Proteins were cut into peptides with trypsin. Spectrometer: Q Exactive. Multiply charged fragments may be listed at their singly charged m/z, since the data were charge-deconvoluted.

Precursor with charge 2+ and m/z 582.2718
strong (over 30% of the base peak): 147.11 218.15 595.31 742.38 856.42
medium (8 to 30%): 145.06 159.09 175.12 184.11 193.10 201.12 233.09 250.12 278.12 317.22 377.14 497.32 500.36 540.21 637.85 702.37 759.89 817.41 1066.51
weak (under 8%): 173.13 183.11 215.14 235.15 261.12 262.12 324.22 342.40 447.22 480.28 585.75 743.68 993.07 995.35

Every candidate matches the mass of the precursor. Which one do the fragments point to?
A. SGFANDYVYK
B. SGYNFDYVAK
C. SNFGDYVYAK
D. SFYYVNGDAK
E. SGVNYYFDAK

Candidate B: SGYNFDYVAK.

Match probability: 99%
Annotated peaks: 147.11 (y1 +K); 218.15 (y2 +A); 317.22 (y3 +V); 480.28 (y4 +Y); 595.31 (y5 +D); 742.38 (y6 +F); 856.42 (y7 +N); 145.06 (b2 +SG); 201.12 (y2-NH3); 262.12 (NF internal); 377.14 (NFD internal); 540.21 (YNFD internal)